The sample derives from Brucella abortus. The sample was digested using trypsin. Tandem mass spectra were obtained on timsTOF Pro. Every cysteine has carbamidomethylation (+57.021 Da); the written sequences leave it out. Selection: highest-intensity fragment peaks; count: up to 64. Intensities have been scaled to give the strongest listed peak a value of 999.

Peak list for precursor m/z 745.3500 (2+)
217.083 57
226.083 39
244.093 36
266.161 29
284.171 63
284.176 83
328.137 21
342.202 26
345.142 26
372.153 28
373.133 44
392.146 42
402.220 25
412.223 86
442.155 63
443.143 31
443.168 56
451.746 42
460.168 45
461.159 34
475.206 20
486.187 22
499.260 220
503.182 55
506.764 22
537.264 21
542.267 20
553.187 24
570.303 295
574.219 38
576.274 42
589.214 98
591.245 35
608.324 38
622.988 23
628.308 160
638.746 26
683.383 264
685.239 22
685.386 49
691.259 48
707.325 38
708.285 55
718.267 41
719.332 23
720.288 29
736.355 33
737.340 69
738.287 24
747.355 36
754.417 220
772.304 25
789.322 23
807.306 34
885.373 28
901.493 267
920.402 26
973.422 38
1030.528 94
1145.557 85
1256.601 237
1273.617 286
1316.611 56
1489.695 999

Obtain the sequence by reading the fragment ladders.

The precursor at m/z 745.3500, charge 2+, has a neutral mass of 1488.685 Da.

y series, C-terminal residue first, counted from water plus a proton (19.018):
y2 284.171: +265.153 = a gap that could be H + K
y3 412.223: +128.052 = Q
y4 499.260: +87.037 = S
y5 570.303: +71.043 = A
y6 683.383: +113.080 = L/I
y7 754.417: +71.034 = A
y8 901.493: +147.076 = F
y9 1030.528: +129.035 = E
y10 1145.557: +115.029 = D
y11 1273.617: +128.060 = Q
Gap between the last y ion and the whole peptide (MH+): 216.08 = a gap that could be D + T, or E + S

b series, N-terminal end first, starting from the mass of a proton (1.007):
b2 217.083: +216.076 = a gap that could be D + T, or E + S
b3 345.142: +128.059 = Q
b4 460.168: +115.026 = D
b5 589.214: +129.046 = E
b7 807.306: +218.092 = a gap that could be A + F, or A + M(+15.99), or M + S
b8 920.402: +113.096 = L/I

Result: (216.076 Da)QDEFALASQ(265.153 Da), incomplete where a mass is shown. L stands for leucine or isoleucine, which have the same mass.

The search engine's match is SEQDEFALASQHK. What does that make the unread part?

SE weighs 216.075, for the gap of 216.076.
HK weighs 265.154, for the gap of 265.153.
Calculated mass 1488.684 Da; observed 1488.685 Da.

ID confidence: very high
Fragment assignments:
ion	m/z
precursor	1489.695
y5	570.303
y11	1273.617
y8	901.493
y6	683.383
y11-NH3	1256.601
y4	499.260
y7	754.417
y11-H2O²⁺	628.308
b5	589.214
y9	1030.528
y3	412.223
y10	1145.557
b4-H2O	442.155
y2	284.171
b2	217.083
b4	460.168
int(EQD)	373.133
int(DEF)	392.146
b6-H2O	718.267
b9-H2O	973.422
int(QD)	244.093
b7	807.306
precursor-H2O²⁺	736.355
b4-NH3	443.143
y2-H2O	266.161
b8	920.402
b3	345.142
y9-H2O²⁺	506.764